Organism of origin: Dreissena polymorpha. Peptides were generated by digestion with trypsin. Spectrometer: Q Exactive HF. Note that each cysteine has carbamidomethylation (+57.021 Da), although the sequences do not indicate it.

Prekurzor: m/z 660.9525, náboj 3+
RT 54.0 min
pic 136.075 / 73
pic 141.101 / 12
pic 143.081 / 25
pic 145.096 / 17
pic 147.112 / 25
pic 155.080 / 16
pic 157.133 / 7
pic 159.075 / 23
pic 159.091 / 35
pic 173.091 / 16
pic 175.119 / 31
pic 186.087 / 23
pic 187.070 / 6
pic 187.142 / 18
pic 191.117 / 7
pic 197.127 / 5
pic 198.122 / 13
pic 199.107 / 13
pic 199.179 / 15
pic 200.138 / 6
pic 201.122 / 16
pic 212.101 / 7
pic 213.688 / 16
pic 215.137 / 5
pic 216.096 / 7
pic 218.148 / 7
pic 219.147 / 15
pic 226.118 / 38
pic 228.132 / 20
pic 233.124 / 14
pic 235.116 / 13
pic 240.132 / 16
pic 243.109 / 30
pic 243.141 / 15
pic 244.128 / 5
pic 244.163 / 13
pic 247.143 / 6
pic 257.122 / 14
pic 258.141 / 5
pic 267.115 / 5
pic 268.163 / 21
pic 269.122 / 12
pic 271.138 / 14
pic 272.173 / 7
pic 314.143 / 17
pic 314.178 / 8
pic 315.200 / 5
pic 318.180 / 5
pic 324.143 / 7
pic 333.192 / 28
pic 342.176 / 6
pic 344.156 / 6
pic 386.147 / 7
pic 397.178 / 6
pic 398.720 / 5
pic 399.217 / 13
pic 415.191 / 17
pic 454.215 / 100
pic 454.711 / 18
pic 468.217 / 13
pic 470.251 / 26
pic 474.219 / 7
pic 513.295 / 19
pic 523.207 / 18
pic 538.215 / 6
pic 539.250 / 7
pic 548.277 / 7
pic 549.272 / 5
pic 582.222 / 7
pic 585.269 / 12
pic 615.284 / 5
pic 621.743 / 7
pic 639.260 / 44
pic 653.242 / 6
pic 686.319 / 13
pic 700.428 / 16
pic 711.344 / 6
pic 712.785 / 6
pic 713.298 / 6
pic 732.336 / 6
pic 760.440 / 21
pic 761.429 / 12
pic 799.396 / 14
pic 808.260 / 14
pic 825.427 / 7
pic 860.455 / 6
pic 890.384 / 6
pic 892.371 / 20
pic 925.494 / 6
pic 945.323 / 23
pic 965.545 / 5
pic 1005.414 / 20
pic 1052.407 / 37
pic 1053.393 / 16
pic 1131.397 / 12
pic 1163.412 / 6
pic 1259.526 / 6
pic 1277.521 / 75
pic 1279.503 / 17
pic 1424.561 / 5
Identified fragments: 147.112 y1 | 333.192 y2 | 470.251 y3 | 585.269 y4 | 732.336 y5 | 892.371 y6 | 1052.407 y7 | 1277.521 y9 | 639.260 y9++ | 1424.561 y10 | 712.785 y10++ | 143.081 b2 | 244.128 b3 | 582.222 y8-NH3++ | 1259.526 y9-H2O | 226.118 b3-H2O | 468.217 b6-H2O | 539.250 b7-H2O | 686.319 b8-H2O | 216.096 internal-TGG | 243.109 internal-GGQ | 257.122 internal-GQA | 314.143 internal-GGQA | 344.156 internal-TGGQ | 386.147 internal-PQC | 159.091 W immonium
Peptide: AATGGQAFPQCCFDHWK [0.99]
Chemical formula: C87H121N25O25S2
Calculated monoisotopic mass: 1979.8407 Da
Share of listed intensity explained: 34%
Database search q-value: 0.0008
Organism: Dreissena polymorpha
Precursor neutral mass: 1979.836 Da
Residues whose order the peaks leave open: G4-A7, P9-Q10